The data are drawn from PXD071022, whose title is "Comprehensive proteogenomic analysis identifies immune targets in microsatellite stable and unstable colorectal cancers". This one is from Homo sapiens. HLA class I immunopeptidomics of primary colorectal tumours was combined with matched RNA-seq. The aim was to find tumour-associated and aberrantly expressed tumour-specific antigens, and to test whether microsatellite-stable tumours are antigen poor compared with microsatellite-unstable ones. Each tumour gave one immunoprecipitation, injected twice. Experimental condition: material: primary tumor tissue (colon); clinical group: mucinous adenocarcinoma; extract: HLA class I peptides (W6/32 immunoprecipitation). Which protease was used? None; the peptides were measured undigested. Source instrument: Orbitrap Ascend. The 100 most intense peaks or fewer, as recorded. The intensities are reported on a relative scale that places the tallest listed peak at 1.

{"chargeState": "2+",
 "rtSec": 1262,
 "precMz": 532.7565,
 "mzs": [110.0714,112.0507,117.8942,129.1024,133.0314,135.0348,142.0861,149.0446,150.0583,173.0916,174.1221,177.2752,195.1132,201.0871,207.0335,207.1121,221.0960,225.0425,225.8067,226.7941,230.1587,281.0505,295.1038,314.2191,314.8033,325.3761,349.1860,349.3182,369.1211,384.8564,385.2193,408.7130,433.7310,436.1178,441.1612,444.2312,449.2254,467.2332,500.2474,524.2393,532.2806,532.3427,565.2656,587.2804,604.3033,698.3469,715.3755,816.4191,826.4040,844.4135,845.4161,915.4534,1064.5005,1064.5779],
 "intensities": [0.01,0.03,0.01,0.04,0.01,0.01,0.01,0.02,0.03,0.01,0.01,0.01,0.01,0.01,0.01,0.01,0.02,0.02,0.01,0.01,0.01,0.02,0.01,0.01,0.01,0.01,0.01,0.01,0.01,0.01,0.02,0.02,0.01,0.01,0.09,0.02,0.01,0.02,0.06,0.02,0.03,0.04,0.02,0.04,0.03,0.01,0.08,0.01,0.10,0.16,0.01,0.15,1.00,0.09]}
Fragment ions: 150.0583 (y1); 221.0960 (y2); 349.1860 (b6-H2O++); 385.2193 (b3); 449.2254 (b8-H2O++); 500.2474 (b4); 524.2393 (precursor-NH3++); 565.2656 (y5); 587.2804 (b5); 698.3469 (b6-NH3); 715.3755 (b6); 816.4191 (a7); 826.4040 (b7-H2O); 844.4135 (b7); 845.4161 (b7 iso1); 915.4534 (b8); 1064.5005 (precursor)
Best candidate: RIDDSKEAM
P(correct): 99%
Alternative assignments: none in contention
Mods: none; Calculated monoisotopic mass: 1063.4968 Da; Intensity explained: 72%; Bond coverage: 6 of 8; From protein: Transformer-2 protein homolog alpha (TRA2A, Q13595); Position in protein: 169-177; Species: Homo sapiens; Order not shown by the fragments: R1-D3